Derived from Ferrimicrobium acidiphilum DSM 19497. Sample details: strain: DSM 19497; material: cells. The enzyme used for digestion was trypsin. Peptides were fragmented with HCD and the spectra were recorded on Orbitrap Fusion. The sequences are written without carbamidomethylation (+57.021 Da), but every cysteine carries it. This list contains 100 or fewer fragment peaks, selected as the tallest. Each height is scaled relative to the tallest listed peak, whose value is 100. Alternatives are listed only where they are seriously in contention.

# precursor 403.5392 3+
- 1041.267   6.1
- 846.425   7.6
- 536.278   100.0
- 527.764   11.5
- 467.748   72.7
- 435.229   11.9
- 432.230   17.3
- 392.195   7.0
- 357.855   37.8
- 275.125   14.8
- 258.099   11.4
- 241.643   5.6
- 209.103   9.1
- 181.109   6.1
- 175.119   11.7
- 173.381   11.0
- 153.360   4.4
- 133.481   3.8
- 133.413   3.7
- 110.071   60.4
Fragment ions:
175.119  y1 +R
435.229  y3 +PY
432.230  y7++
467.748  y8++ +A
536.278  y9++ +H
357.855  y9+++
275.125  b2 +HH
846.425  y7-NH3
527.764  y9-NH3++
181.109  HA-CO internal
209.103  HA internal
110.071  imm H
Candidate: HHASANRPYR (firm, 99%)
Modifications: none | Elemental formula: C51H77N21O14 | Theoretical neutral mass: 1207.5959 Da | Mass error: -0.1 ppm | Share of listed intensity explained: 87% | Bonds covered: 5 of 9 | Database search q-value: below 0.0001 | Protein: Aspartate-proton symporter (yveA2, A0A0D8FWT5) | Protein positions: 398-407 | Neutral mass: 1207.596 Da | Residues whose order the peaks leave open: S4-R7, P8-Y9